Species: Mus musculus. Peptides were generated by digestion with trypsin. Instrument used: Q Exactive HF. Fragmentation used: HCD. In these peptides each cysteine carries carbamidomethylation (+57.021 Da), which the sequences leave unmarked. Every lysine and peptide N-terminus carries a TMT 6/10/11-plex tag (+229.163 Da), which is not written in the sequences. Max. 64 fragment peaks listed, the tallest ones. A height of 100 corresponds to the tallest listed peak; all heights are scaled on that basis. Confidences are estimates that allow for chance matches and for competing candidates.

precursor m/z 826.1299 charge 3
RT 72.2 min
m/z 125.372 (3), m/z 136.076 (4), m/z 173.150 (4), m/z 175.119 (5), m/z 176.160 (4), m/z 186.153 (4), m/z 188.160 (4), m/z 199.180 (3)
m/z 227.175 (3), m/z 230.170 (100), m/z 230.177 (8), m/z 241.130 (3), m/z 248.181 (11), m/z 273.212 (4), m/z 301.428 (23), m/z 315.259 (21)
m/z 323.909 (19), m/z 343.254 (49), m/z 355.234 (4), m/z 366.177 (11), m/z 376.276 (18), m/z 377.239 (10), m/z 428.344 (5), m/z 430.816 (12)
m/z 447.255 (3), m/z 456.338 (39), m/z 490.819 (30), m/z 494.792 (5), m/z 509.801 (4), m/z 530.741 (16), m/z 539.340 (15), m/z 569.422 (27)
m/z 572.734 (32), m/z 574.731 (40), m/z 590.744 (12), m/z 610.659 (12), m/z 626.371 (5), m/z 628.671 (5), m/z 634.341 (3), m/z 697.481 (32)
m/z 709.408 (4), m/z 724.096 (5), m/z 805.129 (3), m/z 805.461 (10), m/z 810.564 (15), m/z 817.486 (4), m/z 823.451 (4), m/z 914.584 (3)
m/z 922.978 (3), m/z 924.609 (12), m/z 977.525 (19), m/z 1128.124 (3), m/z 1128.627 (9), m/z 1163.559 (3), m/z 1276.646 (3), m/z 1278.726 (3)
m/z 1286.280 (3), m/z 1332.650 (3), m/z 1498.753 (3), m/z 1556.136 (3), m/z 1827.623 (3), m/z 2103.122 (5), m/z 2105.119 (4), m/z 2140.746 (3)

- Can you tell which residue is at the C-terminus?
  Lysine, symbol K.

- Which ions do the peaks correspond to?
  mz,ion
376.276,y1 +K
539.340,y2 +Y
626.371,y3 +S
343.254,b1 +L
456.338,b2 +L
569.422,b3 +L
697.481,b4 +Q
810.564,b5 +I
924.609,b6 +N
709.408,y4-CH4SO
823.451,y5-CH4SO
977.525,y7-CH4SO
315.259,a1
428.344,a2
355.234,int LLQ
136.076,imm Y
230.170,whole tag

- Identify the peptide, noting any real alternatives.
  LLLQINPEREPGNM[Oxidation]SYK
Chance of being right: 0.99
Alternative assignments: none